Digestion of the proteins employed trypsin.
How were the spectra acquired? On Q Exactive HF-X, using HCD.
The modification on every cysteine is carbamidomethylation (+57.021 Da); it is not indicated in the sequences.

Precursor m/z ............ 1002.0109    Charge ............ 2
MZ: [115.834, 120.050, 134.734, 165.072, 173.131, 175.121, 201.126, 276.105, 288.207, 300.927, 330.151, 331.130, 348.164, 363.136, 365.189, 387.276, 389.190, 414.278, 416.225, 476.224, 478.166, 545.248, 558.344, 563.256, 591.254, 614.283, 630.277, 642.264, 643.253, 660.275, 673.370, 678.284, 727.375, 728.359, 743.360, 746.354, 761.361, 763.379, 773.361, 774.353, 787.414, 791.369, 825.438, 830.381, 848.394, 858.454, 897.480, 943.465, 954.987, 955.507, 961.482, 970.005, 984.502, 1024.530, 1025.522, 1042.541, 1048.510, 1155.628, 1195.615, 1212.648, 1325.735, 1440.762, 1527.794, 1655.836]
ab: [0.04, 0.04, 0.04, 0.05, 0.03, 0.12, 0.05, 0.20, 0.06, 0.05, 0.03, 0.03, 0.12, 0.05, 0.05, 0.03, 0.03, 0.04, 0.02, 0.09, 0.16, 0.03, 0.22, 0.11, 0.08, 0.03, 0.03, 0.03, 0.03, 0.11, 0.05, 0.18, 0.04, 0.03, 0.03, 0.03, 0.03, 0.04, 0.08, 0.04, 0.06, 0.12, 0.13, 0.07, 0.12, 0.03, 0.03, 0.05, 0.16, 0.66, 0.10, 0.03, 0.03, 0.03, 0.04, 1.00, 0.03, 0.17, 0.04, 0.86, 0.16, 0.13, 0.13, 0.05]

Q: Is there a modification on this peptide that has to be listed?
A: Yep: oxidation on M3.

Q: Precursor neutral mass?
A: 2002.007 Da, where the mass equals 2 times (m/z − 1.00728).

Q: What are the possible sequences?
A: SLM(ox)QSDIGISPANDGNVIR - 99%

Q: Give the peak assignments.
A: y10 (1042.54), y12 (1212.65), y9 (955.51), y5 (558.34), M(ox)Q internal (276.11), b6 (678.28), y11 (1155.63), y13 (1325.74), M(ox)QSD internal (478.17), y15 (1527.79), y14 (1440.76), b3 (348.16), b7 (791.37), y1 (175.12), b8 (848.39), b5 (563.26), b6-H2O (660.28), b9 (961.48), b4 (476.22), b7-H2O (773.36), b8-H2O (830.38), y2 (288.21), y7 (787.41), M(ox)QS internal (363.14), y6 (673.37), b9-H2O (943.47), b2 (201.13), b7-CH4SO (727.38), a7 (763.38), y10-NH3 (1025.52), y12-NH3 (1195.62), b5-H2O (545.25), LM(ox)Q internal (389.19), y3 (387.28), b6-CH4SO (614.28), QSD internal (331.13), a2 (173.13), b10 (1048.51), y8 (858.45), y10-H2O (1024.53), b9-CH4SO (897.48), parent-CH4SO^2+ (970.01), b3-H2O (330.15)

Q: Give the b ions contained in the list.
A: b2, b3, b4, b5, b6, b7, b8, b9 and b10.

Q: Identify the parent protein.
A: Ribosome-recycling factor (frr, A0A2R8A0F8, Carnobacterium divergens), residues 81 to 99.

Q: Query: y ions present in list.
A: y1, y2, y3, y5, y6, y7, y8, y9, y10, y11, y12, y13, y14 and y15.